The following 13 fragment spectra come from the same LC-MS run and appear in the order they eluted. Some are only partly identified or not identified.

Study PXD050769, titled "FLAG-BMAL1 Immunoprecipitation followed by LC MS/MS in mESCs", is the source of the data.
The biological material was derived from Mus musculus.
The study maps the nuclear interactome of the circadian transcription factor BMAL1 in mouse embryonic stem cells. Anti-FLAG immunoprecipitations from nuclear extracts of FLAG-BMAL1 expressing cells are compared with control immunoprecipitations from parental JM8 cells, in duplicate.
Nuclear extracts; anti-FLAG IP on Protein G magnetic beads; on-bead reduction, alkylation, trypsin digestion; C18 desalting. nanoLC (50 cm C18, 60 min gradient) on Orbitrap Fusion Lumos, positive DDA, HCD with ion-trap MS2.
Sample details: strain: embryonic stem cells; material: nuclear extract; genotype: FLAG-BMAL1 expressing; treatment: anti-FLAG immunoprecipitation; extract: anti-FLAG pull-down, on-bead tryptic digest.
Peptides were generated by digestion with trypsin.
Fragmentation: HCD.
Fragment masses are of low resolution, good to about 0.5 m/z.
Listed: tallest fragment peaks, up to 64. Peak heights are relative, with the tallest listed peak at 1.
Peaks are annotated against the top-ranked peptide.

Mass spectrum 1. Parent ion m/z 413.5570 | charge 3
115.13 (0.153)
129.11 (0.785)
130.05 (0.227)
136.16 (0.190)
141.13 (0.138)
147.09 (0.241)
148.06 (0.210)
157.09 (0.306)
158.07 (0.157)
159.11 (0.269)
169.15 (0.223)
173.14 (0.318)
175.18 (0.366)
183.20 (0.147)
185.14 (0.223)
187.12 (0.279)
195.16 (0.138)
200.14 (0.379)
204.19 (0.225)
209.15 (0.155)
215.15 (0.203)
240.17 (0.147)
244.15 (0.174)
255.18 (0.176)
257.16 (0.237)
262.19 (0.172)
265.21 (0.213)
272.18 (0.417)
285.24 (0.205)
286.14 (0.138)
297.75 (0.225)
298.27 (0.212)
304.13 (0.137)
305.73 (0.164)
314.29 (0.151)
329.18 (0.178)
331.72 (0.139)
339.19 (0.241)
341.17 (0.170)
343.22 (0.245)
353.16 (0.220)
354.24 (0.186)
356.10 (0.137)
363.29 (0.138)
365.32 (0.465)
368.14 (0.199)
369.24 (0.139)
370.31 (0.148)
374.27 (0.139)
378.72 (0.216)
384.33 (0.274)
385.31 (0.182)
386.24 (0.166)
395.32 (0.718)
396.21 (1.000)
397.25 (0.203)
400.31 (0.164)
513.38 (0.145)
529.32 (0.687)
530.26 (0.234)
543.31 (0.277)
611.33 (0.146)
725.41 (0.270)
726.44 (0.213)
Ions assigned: [(175.18, "y(1)"), (272.18, "y(2)"), (400.31, "y(3)"), (529.32, "y(4)"), (725.41, "y(6)"), (363.29, "y(6)++"), (185.14, "b(2)"), (513.38, "b(5)"), (257.16, "b(5)++"), (255.18, "y(2)-NH3"), (157.09, "a(2)"), (305.73, "b(6)++ or y(5)-H2O++"), (384.33, "b(4) or y(10)+++"), (530.26, "y(4) M+1")]
Proposed peptide: SPAKEPVEQPR picked at isotope +1 - 0.99
Chemical formula: C53H88N16O18
Observed mass: 1237.649 Da (M+1 peak)

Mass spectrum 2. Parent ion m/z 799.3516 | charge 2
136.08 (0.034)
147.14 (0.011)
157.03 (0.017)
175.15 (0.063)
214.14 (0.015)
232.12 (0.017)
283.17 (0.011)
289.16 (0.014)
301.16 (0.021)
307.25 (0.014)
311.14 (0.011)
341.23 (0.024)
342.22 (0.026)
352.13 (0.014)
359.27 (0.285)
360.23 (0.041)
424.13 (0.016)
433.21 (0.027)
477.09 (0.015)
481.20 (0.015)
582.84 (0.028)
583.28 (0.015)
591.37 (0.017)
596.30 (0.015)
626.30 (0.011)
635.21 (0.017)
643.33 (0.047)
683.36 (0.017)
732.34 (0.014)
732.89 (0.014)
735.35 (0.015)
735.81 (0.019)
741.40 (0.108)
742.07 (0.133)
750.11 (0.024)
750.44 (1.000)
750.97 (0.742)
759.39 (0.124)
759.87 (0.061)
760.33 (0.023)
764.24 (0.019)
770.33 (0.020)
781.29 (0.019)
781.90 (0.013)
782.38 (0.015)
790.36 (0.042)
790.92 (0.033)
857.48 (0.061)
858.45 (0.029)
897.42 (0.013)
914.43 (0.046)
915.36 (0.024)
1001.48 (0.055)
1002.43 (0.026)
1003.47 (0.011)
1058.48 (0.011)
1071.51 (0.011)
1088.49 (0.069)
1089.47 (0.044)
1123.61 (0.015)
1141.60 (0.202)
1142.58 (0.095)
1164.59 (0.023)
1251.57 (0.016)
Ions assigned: [(175.15, "y(1)"), (359.27, "y(3)"), (741.40, "y(7)"), (857.48, "b(9)"), (1001.48, "b(11)"), (1058.48, "b(12)"), (341.23, "y(3)-H2O"), (342.22, "y(3)-NH3"), (643.33, "y(7)-H3PO4"), (1164.59, "y(11)-H2O"), (582.84, "y(11)-H2O++"), (301.16, "b(4)-H2O"), (1141.60, "b(13)-H3PO4"), (750.44, "p-H3PO4++"), (790.36, "p-H2O++"), (360.23, "y(3) M+1"), (858.45, "b(9) M+1"), (1002.43, "b(11) M+1"), (1142.58, "b(13)-H3PO4 M+1")]
Proposed peptide: SGSSPGLRDGSGT(ph)PSR - 0.90 or SGSSPGLRDGSGTPS(ph)R - 0.10
Positional isomers that this scan does not fully resolve.
Chemical formula: C59H101N22O28P
Mass error: -0.4 ppm
Observed mass: 1596.689 Da

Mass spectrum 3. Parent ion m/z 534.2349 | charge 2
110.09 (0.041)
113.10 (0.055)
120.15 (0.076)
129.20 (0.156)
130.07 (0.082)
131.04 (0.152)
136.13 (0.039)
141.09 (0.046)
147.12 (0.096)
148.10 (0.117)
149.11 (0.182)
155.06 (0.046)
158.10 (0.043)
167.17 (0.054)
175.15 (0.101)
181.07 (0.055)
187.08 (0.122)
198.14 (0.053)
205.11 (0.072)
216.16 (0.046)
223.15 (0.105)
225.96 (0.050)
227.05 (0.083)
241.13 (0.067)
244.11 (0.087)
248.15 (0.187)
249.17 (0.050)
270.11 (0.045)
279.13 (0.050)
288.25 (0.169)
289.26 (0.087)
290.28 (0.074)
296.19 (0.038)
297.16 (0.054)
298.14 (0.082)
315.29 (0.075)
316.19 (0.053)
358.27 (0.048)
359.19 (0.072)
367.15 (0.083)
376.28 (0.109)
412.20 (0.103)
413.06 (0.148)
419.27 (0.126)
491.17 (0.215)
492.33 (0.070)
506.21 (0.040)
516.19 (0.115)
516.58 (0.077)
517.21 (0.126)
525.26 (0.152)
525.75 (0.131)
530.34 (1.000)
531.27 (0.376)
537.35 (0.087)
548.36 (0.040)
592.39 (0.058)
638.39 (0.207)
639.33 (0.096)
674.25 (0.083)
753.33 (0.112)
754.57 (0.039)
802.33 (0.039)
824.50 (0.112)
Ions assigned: [(147.12, "y(1)"), (248.15, "y(2)"), (376.28, "y(3)"), (491.17, "y(4)"), (638.39, "y(5)"), (753.33, "y(6)"), (824.50, "y(7)"), (244.11, "b(2)"), (315.29, "b(3)"), (129.20, "y(1)-H2O"), (358.27, "y(3)-H2O"), (359.19, "y(3)-NH3"), (225.96, "b(2)-H2O"), (227.05, "b(2)-NH3"), (297.16, "b(3)-H2O"), (298.14, "b(3)-NH3"), (412.20, "b(4)-H2O"), (674.25, "b(6)-H2O"), (802.33, "b(7)-H2O"), (216.16, "a(2)"), (413.06, "b(4)-NH3 or y(7)++"), (525.26, "p-H2O++"), (120.15, "Imm-F"), (492.33, "y(4) M+1"), (639.33, "y(5) M+1")]
Proposed peptide: QDADFN(deam)QTK - 0.98
Chemical formula: C44H66N12O19
Mass error: -1.4 ppm
Observed mass: 1066.455 Da

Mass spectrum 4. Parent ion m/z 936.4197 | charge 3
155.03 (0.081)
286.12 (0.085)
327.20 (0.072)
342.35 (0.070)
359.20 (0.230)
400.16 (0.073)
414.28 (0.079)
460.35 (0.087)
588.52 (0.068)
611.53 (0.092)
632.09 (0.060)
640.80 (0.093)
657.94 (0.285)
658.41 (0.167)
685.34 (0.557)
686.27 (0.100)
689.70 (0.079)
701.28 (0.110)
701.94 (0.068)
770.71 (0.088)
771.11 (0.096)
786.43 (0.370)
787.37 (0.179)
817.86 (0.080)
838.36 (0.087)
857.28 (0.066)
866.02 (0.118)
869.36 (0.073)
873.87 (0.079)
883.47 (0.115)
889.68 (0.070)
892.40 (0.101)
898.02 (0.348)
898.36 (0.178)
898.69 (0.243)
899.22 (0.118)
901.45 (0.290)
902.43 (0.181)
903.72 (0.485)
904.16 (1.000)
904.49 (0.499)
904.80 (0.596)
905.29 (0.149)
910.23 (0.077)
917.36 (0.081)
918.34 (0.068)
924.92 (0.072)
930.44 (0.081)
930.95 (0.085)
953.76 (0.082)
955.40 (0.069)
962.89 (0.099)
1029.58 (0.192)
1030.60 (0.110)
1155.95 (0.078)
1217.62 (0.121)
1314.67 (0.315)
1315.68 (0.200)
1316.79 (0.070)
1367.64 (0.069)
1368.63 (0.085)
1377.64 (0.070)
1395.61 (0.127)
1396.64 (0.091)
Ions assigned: [(359.20, "y(3)"), (460.35, "y(4)"), (685.34, "y(6)"), (786.43, "y(7)"), (901.45, "y(8)"), (1029.58, "y(9)"), (1217.62, "y(11)"), (1314.67, "y(12)"), (701.28, "y(13)++"), (917.36, "y(18)++"), (771.11, "y(22)+++"), (898.02, "y(26)+++"), (838.36, "b(8)"), (953.76, "b(19)++"), (883.47, "y(8)-H2O"), (155.03, "b(2)-H2O"), (400.16, "b(5)-H3PO4"), (611.53, "b(13)-H3PO4++"), (1395.61, "b(15)-H3PO4"), (904.80, "b(19)-H3PO4++"), (904.16, "p-H3PO4+++"), (930.44, "p-H2O+++"), (686.27, "y(6) M+1"), (787.37, "y(7) M+1"), (902.43, "y(8) M+1"), (1030.60, "y(9) M+1"), (1315.68, "y(12) M+1"), (1396.64, "b(15)-H3PO4 M+1")]
Proposed peptide: DGSGT(ph)PSRHSLSGSSPGMKDTPQTPSR - 0.45 or DGS(ph)GTPSRHSLSGSSPGMKDTPQTPSR - 0.30 or DGSGTPS(ph)RHSLSGSSPGMKDTPQTPSR - 0.05
Positional isomers that this scan does not fully resolve.
Observed mass: 2806.237 Da

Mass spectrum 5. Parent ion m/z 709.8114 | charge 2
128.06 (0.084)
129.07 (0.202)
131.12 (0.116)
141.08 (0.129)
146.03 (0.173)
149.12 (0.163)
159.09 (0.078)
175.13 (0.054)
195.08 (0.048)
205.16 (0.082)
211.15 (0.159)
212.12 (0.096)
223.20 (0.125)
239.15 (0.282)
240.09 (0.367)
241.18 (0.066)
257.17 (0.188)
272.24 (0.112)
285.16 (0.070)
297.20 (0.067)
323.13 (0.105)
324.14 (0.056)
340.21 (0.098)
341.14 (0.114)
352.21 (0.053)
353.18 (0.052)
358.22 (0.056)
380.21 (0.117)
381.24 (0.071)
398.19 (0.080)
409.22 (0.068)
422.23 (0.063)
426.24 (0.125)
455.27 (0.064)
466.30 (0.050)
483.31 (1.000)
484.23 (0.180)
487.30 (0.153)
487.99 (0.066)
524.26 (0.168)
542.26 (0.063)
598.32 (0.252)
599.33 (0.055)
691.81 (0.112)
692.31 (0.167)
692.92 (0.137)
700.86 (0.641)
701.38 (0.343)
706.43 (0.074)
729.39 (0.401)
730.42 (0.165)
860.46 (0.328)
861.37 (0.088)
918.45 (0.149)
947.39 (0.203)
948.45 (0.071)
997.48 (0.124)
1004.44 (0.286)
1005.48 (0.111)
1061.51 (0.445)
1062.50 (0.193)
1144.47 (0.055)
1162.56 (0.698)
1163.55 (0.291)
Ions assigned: [(175.13, "y(1)"), (272.24, "y(2)"), (426.24, "y(4)"), (483.31, "y(5)"), (598.32, "y(6)"), (729.39, "y(7)"), (860.46, "y(8)"), (947.39, "y(9)"), (1004.44, "y(10)"), (1061.51, "y(11)"), (1162.56, "y(12)"), (257.17, "b(2)"), (358.22, "b(3)"), (409.22, "y(4)-NH3"), (466.30, "y(5)-NH3"), (1144.47, "y(12)-H2O"), (239.15, "b(2)-H2O"), (240.09, "b(2)-NH3"), (340.21, "b(3)-H2O"), (341.14, "b(3)-NH3"), (398.19, "b(4)-NH3"), (455.27, "b(5)-NH3"), (542.26, "b(6)-NH3"), (918.45, "b(9)-H2O"), (700.86, "p-H2O++"), (484.23, "y(5) M+1"), (599.33, "y(6) M+1"), (730.42, "y(7) M+1"), (861.37, "y(8) M+1"), (948.45, "y(9) M+1"), (1005.48, "y(10) M+1"), (1062.50, "y(11) M+1"), (1163.55, "y(12) M+1")]
Proposed peptide: QQTGGSMMDGPGPR - 0.99
Chemical formula: C55H91N19O21S2
Mass error: +0.3 ppm
Observed mass: 1417.608 Da

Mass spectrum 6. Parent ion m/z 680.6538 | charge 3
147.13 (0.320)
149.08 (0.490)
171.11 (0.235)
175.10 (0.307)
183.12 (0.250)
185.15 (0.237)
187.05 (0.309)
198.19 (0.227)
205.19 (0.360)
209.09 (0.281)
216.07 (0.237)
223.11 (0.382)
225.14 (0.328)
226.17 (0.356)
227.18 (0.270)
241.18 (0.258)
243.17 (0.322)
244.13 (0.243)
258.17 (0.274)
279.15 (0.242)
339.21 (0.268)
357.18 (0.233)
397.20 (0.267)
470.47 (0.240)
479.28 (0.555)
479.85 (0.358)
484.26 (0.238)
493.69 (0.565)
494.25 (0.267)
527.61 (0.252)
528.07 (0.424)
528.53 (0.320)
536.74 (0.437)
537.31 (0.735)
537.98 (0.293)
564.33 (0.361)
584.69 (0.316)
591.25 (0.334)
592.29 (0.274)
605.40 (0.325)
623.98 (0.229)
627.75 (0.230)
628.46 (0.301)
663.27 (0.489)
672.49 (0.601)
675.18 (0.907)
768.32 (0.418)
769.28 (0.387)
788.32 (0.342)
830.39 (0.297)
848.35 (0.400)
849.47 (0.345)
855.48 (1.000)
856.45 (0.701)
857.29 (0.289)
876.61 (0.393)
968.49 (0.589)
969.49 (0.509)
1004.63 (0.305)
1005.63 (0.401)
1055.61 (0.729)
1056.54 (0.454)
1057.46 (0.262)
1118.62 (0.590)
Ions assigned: [(175.10, "y(1)"), (564.33, "y(5)"), (768.32, "y(7)"), (855.48, "y(8)"), (968.49, "y(9)"), (1055.61, "y(10)"), (528.53, "y(10)++"), (205.19, "b(2)"), (591.25, "b(5)"), (848.35, "b(8)"), (536.74, "b(10)++"), (830.39, "b(8)-H2O"), (627.75, "b(12)-H2O++"), (484.26, "b(9)-H2O++ or y(14)+++"), (856.45, "y(8) M+1"), (1056.54, "y(10) M+1")]
Proposed peptide: FGDRN(deam)GLSHSLSGFSQSSR - 0.95
Chemical formula: C85H130N28O31
Mass error: -3.0 ppm
Observed mass: 2038.940 Da

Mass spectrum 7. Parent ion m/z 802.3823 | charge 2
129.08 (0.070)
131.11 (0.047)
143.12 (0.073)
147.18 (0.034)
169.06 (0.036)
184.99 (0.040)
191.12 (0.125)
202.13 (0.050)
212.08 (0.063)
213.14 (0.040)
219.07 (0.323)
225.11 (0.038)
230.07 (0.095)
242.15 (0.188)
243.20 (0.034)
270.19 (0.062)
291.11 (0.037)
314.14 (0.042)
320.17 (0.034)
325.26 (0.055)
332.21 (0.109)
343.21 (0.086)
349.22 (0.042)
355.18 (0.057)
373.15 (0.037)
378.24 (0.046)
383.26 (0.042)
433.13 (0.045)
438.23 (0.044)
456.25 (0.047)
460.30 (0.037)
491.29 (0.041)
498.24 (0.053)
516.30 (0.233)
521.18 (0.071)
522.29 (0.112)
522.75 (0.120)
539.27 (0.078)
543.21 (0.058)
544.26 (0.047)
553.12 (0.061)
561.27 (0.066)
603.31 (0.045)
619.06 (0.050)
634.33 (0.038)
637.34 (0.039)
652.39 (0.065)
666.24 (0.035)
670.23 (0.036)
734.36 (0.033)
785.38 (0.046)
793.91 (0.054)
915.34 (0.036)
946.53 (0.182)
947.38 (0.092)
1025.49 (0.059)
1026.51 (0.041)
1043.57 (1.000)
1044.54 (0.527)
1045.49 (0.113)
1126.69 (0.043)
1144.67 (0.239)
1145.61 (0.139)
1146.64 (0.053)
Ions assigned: [(147.18, "y(1)"), (291.11, "y(3)"), (378.24, "y(4)"), (491.29, "y(5)"), (734.36, "y(7)"), (946.53, "y(9)"), (1043.57, "y(10)"), (522.75, "y(10)++"), (1144.67, "y(11)"), (219.07, "b(2)"), (332.21, "b(3)"), (460.30, "b(4)"), (561.27, "b(5)"), (129.08, "y(1)-H2O"), (1025.49, "y(10)-H2O"), (314.14, "b(3)-H2O"), (191.12, "a(2)"), (947.38, "y(9) M+1"), (1044.54, "y(10) M+1"), (1145.61, "y(11) M+1")]
Proposed peptide: SMLQTPPDQN(deam)LSGSK - 0.75 or SMLQTPPDQ(deam)NLSGSK - 0.20
Positional isomers that this scan does not fully resolve.
Observed mass: 1602.750 Da

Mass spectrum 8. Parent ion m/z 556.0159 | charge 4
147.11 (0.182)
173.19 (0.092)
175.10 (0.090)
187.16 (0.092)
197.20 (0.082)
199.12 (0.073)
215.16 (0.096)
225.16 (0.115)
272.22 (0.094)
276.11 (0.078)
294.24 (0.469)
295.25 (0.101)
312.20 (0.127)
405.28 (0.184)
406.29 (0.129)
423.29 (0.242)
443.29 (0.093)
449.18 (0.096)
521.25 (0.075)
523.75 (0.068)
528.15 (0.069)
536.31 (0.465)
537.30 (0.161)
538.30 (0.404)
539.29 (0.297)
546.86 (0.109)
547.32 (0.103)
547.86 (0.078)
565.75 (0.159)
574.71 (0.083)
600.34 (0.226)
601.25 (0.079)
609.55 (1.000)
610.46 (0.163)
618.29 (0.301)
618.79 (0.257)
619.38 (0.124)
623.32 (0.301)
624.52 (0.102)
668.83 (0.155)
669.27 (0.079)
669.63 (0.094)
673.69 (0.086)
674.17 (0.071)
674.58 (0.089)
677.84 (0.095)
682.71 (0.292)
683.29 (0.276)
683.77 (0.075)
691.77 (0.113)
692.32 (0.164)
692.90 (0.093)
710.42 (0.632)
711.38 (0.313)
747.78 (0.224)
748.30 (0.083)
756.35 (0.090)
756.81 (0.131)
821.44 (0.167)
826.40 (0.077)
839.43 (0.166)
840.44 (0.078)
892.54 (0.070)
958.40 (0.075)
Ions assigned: [(147.11, "y(1)"), (294.24, "y(2)"), (423.29, "y(3)"), (536.31, "y(4)"), (623.32, "y(5)"), (710.42, "y(6)"), (839.43, "y(7)"), (748.30, "b(7)"), (574.71, "b(10)++"), (618.29, "b(11)++"), (691.77, "b(12)++"), (756.81, "b(13)++"), (276.11, "y(2)-H2O"), (821.44, "y(7)-H2O"), (225.16, "b(2)-H2O"), (449.18, "b(4)-H2O"), (565.75, "b(10)-H2O++"), (609.55, "b(11)-H2O++"), (215.16, "a(2)"), (312.20, "b(3)-H2O or y(5)++"), (624.52, "y(5) M+1"), (711.38, "y(6) M+1"), (840.44, "y(7) M+1")]
Proposed peptide: ELSHSPPREN(deam)SFESSLEFK - 0.90
Chemical formula: C97H145N25O35
Mass error: +0.5 ppm
Observed mass: 2220.034 Da

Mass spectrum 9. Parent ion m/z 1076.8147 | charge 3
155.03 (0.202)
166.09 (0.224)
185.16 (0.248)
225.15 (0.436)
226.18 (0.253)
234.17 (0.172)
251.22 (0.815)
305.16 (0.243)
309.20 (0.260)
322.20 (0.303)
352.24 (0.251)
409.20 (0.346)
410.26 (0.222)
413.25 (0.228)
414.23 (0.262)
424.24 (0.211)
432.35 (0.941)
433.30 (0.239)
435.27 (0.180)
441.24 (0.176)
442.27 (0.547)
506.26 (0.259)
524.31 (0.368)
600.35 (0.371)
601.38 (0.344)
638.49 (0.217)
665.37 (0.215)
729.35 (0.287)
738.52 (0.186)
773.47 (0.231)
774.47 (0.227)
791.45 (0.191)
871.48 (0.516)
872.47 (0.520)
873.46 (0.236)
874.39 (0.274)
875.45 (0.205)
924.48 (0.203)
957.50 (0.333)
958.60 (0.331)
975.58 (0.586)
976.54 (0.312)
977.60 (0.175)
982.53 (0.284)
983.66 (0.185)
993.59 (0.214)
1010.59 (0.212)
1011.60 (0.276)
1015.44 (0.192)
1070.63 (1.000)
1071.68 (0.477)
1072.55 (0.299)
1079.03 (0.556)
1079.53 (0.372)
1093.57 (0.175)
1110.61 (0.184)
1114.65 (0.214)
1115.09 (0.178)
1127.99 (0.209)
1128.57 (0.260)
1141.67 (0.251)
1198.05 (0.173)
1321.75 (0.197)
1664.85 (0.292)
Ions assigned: [(305.16, "y(3)"), (442.27, "y(4)"), (729.35, "y(7)"), (1070.63, "y(10)"), (1141.67, "y(11)"), (1079.03, "y(20)++"), (185.16, "b(2)"), (322.20, "b(3)"), (409.20, "b(4)"), (506.26, "b(5)"), (874.39, "b(9)"), (1128.57, "b(22)++"), (424.24, "y(4)-H2O"), (524.31, "y(5)-NH3"), (957.50, "b(10)-H2O"), (975.58, "b(10) or b(28)+++"), (1015.44, "y(29)+++ or y(30)-H3PO4+++"), (1071.68, "y(10) M+1")]
Proposed peptide: SPHSPSPIATPPSQSSSC(cam)S(ph)DAPMLSTVHSAK - 0.25 or SPHSPSPIATPPSQSSS(ph)C(cam)SDAPMLSTVHSAK - 0.20 or SPHSPSPIATPPSQSS(ph)SC(cam)SDAPMLSTVHSAK - 0.20 or SPHSPSPIATPPSQS(ph)SSC(cam)SDAPMLSTVHSAK - 0.15
Positional isomers that this scan does not fully resolve.
Observed mass: 3227.422 Da

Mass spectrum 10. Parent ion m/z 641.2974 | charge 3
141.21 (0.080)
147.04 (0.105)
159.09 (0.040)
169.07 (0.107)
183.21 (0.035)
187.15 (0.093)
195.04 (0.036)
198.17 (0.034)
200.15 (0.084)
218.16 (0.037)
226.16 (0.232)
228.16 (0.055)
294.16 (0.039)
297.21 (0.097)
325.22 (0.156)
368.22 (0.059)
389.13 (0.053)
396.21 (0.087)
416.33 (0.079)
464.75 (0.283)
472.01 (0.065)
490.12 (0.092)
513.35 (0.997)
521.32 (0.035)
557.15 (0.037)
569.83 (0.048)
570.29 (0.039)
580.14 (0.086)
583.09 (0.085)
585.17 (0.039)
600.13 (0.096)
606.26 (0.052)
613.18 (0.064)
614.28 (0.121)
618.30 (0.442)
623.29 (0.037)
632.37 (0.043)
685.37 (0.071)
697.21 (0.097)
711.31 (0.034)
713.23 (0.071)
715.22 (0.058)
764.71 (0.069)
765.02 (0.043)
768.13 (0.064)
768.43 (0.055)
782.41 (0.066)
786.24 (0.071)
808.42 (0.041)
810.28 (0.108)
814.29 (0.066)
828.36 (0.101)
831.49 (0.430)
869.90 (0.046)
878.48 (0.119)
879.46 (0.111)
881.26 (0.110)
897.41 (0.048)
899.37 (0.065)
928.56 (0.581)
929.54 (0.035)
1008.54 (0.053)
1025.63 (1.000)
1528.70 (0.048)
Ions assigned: no assignments
Proposed peptide: unassigned
Observed mass: 1920.870 Da

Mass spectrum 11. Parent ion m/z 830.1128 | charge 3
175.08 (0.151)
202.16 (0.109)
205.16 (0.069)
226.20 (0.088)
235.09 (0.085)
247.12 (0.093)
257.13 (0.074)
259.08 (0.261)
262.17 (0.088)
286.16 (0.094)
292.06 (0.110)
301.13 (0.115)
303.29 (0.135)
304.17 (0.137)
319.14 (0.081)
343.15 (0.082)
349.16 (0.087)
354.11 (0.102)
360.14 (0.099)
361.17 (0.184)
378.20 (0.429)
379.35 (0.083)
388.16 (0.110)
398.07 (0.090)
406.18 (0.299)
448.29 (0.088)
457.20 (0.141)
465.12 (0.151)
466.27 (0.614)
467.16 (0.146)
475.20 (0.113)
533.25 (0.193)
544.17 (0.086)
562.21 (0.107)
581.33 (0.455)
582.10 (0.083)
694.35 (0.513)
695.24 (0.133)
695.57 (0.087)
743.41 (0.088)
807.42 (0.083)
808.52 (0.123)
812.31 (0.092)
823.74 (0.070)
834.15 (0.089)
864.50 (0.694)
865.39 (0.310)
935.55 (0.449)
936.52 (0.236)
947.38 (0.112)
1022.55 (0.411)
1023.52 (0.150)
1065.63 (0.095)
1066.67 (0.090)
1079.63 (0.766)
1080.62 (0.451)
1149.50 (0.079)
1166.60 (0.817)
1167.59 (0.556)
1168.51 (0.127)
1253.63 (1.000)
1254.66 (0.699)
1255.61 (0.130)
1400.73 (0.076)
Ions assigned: [(175.08, "y(1)"), (262.17, "y(2)"), (349.16, "y(3)"), (743.41, "y(7)"), (1065.63, "y(10)"), (533.25, "y(10)++"), (1253.63, "y(12)"), (947.38, "y(18)++"), (226.20, "b(2)"), (354.11, "b(3)"), (694.35, "b(6)"), (465.12, "b(4)-NH3"), (695.24, "b(6) M+1"), (1254.66, "y(12) M+1")]
Proposed peptide: QPQQLVEGPEQTSPPKPALLSSR picked at isotope +1 - 0.95
Chemical formula: C108H179N31O36
Observed mass: 2487.317 Da (M+1 peak)

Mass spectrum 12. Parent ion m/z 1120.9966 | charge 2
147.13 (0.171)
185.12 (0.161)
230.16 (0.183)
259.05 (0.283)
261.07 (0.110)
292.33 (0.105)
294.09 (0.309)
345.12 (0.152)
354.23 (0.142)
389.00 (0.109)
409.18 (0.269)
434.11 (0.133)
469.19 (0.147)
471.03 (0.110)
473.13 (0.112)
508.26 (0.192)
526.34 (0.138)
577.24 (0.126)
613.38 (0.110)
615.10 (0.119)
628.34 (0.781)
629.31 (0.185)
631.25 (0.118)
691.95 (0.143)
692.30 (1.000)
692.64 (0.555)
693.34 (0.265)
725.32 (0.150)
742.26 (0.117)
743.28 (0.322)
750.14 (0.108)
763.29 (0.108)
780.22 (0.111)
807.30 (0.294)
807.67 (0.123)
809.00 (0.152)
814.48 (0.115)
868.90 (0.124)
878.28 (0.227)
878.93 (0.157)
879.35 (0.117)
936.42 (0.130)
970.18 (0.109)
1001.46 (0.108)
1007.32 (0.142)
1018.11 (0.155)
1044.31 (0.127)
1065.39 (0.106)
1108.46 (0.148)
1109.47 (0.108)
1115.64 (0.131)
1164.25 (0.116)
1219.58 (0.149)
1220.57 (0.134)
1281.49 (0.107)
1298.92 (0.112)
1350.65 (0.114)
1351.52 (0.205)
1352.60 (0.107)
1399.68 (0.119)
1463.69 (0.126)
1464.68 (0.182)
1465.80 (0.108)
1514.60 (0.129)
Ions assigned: [(147.13, "y(1)"), (294.09, "y(2)"), (409.18, "y(3)"), (508.26, "y(4)"), (692.30, "y(6)"), (807.30, "y(7)"), (878.28, "y(8)"), (1007.32, "y(9)"), (1108.46, "y(10)"), (1350.65, "y(12)"), (1463.69, "y(13)"), (259.05, "b(2)"), (631.25, "b(6)"), (577.24, "y(5)-H2O"), (354.23, "b(3)-H2O"), (469.19, "b(4)-H2O"), (1109.47, "y(10) M+1")]
Proposed peptide: EELN(deam)GSFLNQTEADPSVDM(ox)K - 0.98
Chemical formula: C93H145N23O39S
Mass error: -0.2 ppm
Observed mass: 2239.979 Da

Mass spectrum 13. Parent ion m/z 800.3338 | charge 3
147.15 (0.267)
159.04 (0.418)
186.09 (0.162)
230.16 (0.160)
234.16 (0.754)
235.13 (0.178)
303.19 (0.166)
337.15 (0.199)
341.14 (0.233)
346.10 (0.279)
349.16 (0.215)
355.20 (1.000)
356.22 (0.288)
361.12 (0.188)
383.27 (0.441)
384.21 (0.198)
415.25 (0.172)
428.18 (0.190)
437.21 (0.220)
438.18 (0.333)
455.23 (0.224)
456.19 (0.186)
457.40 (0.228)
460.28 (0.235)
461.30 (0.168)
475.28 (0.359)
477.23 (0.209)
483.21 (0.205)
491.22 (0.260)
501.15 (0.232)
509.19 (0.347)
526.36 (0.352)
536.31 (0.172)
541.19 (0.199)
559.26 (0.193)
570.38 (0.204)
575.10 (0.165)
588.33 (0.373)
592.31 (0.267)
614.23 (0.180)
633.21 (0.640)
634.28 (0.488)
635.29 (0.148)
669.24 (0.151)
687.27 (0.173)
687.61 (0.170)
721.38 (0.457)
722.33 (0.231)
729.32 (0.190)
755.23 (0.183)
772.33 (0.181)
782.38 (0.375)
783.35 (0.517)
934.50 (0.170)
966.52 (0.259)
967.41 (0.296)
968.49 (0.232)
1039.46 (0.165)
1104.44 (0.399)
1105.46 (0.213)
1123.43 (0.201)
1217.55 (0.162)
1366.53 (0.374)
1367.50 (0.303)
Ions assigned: no assignments
Proposed peptide: unassigned
Observed mass: 2397.980 Da